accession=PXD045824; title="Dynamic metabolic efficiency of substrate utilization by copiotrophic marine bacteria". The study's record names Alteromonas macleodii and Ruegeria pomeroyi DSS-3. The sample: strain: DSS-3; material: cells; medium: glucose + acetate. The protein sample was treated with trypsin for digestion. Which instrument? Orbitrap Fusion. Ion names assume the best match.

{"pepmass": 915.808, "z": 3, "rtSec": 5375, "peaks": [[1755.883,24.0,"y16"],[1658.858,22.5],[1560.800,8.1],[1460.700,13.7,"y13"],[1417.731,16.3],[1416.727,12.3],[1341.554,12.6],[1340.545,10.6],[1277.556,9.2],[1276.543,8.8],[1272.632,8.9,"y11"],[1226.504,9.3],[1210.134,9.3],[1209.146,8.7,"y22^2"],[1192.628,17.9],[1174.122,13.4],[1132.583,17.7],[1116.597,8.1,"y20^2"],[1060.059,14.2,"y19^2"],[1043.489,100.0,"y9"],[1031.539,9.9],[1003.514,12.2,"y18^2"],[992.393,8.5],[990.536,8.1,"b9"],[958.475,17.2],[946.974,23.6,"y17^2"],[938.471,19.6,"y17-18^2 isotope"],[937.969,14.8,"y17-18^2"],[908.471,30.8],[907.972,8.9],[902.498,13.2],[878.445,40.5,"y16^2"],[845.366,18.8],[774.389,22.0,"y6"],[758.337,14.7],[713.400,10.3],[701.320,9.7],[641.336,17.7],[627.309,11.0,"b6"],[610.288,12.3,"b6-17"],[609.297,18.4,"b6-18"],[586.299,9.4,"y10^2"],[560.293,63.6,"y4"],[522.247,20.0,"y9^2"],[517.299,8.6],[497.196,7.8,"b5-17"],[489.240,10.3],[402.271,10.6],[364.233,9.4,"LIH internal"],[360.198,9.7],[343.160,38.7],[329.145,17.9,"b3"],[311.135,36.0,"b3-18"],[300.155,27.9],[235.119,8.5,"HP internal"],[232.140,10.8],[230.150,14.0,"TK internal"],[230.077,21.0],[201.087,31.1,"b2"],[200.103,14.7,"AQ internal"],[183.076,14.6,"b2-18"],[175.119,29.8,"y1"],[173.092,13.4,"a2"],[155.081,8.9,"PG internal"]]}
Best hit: EAQANLLIHPVVGMTKPGDVDHFTR
Match confidence: almost certain
PTMs: none; Molecular formula: C121H193N35O36S; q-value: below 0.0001; Source protein: Adenylyl-sulfate kinase (sat, Q5LV02); Residues: 213-237; Species: Ruegeria pomeroyi; Order not fixed by the main ion series: E1-A2, A4-N5, P10-V12, G13-M14, P17-D19, V20-D21, H22-T24
Probably co-isolated: AEVIGNLTEGQTVDGVVK (2+), giving b3 300.155, y4 402.271, y5 517.299, y9 902.498, y10 1031.539, y11 1132.583, y14 1416.727